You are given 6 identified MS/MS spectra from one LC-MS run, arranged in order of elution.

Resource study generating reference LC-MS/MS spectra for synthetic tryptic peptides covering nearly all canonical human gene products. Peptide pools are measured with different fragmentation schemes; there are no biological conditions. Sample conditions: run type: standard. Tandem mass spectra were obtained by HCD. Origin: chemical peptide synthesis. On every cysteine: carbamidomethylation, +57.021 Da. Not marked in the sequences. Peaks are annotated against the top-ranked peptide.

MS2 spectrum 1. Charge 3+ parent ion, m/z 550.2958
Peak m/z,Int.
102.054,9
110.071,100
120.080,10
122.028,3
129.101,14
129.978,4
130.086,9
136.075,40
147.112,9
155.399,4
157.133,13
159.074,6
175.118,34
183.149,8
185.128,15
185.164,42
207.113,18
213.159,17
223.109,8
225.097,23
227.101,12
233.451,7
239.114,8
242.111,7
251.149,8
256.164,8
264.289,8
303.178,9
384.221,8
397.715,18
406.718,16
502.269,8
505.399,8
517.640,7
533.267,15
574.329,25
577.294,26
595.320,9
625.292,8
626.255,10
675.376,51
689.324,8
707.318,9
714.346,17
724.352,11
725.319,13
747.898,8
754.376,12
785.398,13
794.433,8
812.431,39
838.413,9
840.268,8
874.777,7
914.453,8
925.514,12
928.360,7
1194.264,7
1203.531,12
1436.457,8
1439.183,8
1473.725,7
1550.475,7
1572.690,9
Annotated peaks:
- 175.118: y1+
- 303.178: y2+
- 574.329: y5+
- 675.376: y6+
- 812.431: y7+
- 406.718: y7++
- 925.514: y8+
- 225.097: b2+
- 625.292: b6+
- 724.352: b7+
- 794.433: y7-H2O+
- 397.715: y7-H2O++
- 747.898: y14-NH3++
- 102.054: imm E
- 110.071: imm H
Suggested sequence: HSITGEVIHTGTLQR 0.99

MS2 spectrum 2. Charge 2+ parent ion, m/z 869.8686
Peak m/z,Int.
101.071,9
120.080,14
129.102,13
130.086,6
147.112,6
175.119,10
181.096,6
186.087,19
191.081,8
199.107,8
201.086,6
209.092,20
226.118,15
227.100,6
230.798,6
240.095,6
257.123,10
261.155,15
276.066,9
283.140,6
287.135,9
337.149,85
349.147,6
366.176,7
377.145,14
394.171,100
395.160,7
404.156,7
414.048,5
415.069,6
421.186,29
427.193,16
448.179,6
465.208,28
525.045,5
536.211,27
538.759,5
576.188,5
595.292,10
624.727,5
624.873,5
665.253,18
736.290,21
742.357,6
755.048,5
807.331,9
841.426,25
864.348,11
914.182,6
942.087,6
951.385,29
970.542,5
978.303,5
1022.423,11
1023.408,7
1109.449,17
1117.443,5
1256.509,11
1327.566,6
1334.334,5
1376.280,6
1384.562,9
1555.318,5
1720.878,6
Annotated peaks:
- 147.112: y1+
- 261.155: y2+
- 421.186: y3+
- 536.211: y4+
- 665.253: y5+
- 736.290: y6+
- 807.331: y7+
- 864.348: y8+
- 951.385: y9+
- 1022.423: y10+
- 1109.449: y11+
- 1256.509: y12+
- 1327.566: y13+
- 1384.562: y14+
- 227.100: b2+
- 129.102: y1-H2O+
- 130.086: y1-NH3+
- 404.156: y3-NH3+
- 209.092: b2-H2O+
- 337.149: b3-H2O+
- 394.171: b4-H2O+
- 395.160: b4-NH3+
- 465.208: b5-H2O+
- 199.107: a2+
- 186.087: int QG
- 201.086: int AE
- 226.118: int PQ
- 257.123: int QGA
- 276.066: int DC
- 283.140: int PQG
- 287.135: int ASGA
- 101.071: imm Q
- 120.080: imm F
Suggested sequence: EPQGAFSASGAAEDCNK 0.99

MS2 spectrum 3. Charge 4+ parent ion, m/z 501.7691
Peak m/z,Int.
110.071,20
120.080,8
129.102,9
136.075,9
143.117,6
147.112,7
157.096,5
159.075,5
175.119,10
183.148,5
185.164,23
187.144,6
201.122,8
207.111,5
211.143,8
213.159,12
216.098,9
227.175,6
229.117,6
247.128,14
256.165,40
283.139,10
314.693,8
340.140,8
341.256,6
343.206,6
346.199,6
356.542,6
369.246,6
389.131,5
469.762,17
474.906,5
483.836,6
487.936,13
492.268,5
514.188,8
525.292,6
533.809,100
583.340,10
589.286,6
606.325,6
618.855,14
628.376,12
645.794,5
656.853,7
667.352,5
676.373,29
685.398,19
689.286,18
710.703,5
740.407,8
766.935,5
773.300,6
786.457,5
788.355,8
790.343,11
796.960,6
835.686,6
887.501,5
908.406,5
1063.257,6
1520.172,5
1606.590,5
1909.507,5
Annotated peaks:
- 147.112: y1+
- 685.398: y6+
- 343.206: y6++
- 533.809: y9++
- 583.340: y10++
- 618.855: y11++
- 676.373: y12++
- 740.407: y13++
- 796.960: y14++
- 129.102: y1-H2O+
- 157.096: y3-H2O++
- 525.292: y9-NH3++
- 159.075: a2+
- 283.139: int GPQ
Suggested sequence: EGPQLQDAVPQRPTRPSK 0.90

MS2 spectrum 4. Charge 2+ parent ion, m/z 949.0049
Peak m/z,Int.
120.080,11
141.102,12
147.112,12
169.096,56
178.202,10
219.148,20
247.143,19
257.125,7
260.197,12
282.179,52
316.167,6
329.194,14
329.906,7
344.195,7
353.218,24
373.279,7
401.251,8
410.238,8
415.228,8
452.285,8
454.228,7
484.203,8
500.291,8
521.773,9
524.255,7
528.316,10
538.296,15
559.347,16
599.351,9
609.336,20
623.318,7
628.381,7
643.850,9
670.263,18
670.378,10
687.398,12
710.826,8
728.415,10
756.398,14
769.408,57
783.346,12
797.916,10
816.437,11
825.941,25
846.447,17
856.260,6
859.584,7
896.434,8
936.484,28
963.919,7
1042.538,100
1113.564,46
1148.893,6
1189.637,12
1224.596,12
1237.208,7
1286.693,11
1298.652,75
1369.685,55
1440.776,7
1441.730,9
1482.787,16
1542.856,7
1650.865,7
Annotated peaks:
- 147.112: y1+
- 260.197: y2+
- 373.279: y3+
- 559.347: y5+
- 687.398: y6+
- 816.437: y7+
- 1042.538: y9+
- 521.773: y9++
- 1113.564: y10+
- 1298.652: y12+
- 1369.685: y13+
- 1482.787: y14+
- 1650.865: y16+
- 825.941: y16++
- 247.143: b2+
- 344.195: b3+
- 415.228: b4+
- 528.316: b5+
- 599.351: b6+
- 670.378: y6-NH3+
- 1224.596: y11-NH3+
- 219.148: a2+
- 141.102: int PA-CO
- 169.096: int PA
- 257.125: int AGQ
- 282.179: int PAL
- 316.167: int FPA
- 353.218: int PALA
- 410.238: int PALAG
- 484.203: int PEEQ
- 538.296: int PALAGQ
- 670.263: int PEEQGE
- 120.080: imm F
Suggested sequence: VFPALAGQAPEEQGEIIK 0.99

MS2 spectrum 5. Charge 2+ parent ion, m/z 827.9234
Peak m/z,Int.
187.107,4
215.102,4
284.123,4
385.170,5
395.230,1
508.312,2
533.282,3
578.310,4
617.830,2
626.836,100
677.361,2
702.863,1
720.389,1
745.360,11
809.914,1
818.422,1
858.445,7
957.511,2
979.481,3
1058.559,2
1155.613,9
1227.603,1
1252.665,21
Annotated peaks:
- 533.282: y4+
- 745.360: y6+
- 858.445: y7+
- 957.511: y8+
- 1058.559: y9+
- 1155.613: y10+
- 578.310: y10++
- 1252.665: y11+
- 626.836: y11++
- 677.361: y12++
- 215.102: b2+
- 617.830: y11-H2O++
- 284.123: b3-H2O+
- 385.170: b4-H2O+
- 187.107: a2+
- 395.230: int PPTV
- 508.312: int PPTVL
Suggested sequence: DVSTPPTVLPDNFPR 0.99

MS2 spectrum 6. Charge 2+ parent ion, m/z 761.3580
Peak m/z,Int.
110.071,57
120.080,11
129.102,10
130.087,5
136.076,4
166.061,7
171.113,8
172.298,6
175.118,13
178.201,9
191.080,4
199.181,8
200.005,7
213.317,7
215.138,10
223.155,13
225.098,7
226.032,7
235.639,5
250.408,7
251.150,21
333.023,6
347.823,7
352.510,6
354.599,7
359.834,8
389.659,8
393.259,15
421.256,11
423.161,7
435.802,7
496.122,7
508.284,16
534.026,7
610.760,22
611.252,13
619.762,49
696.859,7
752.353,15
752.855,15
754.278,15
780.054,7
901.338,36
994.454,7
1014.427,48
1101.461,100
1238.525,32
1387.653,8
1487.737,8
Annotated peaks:
- 175.118: y1+
- 754.278: y5+
- 901.338: y6+
- 1014.427: y7+
- 1101.461: y8+
- 1238.525: y9+
- 619.762: y9++
- 171.113: b2+
- 421.256: b4+
- 508.284: b5+
- 610.760: y9-H2O++
- 611.252: y9-NH3++
- 393.259: a4+
- 752.353: p-H2O++
- 752.855: p-NH3++
- 223.155: int LH-CO
- 225.098: int HS
- 251.150: int LH
- 110.071: imm H
- 120.080: imm F
Suggested sequence: GILHSLFCCVCR 0.99